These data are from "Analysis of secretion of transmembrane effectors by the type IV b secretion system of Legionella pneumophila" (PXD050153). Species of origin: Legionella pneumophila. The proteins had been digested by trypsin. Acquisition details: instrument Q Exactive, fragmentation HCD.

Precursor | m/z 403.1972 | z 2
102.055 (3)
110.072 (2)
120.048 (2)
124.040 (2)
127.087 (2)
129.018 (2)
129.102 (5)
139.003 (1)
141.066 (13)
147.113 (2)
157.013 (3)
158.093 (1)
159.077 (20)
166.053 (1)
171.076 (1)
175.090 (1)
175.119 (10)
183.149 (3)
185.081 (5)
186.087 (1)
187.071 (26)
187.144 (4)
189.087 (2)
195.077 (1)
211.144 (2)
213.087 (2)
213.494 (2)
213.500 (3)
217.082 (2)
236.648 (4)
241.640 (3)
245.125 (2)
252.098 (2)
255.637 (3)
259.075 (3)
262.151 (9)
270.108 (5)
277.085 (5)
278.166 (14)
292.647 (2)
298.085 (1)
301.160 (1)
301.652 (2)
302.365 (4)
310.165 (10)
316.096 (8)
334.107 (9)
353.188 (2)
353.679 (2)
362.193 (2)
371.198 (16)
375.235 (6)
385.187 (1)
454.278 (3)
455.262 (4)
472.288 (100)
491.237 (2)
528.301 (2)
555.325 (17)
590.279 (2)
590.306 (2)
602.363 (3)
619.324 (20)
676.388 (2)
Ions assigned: y1 +R at 175.119 | y2 +S at 262.151 | y3 +I at 375.235 | y4 +P at 472.288 | y4(2+) at 236.648 | y5 +M[Oxidation] at 619.324 | y5(2+) at 310.165 | b2 +GE at 187.071 | b3 +M[Oxidation] at 334.107 | y1-NH3 at 158.093 | y2-NH3 at 245.125 | y4-H2O at 454.278 | y4-NH3 at 455.262 | y5-CH4SO at 555.325 | y5-CH4SO(2+) at 278.166 | y5-H2O(2+) at 301.160 | y5-NH3(2+) at 301.652 | b3-CH4SO at 270.108 | b3-H2O at 316.096 | a2 at 159.077 | precursor-CH4SO(2+) at 371.198 | PI-CO internal at 183.149 | PI internal at 211.144 | EM[Oxidation]-H2O internal at 259.075 | EM[Oxidation] internal at 277.085 | E immonium at 102.055
Best candidate: GEM[Oxidation]PISR (confidence 99%)
PTMs: oxidation on M3
Elemental formula: C32H56N10O12S
Explained intensity: 76%
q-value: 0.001
Measured neutral mass: 804.380 Da
Stretches of unproven order: G1-E2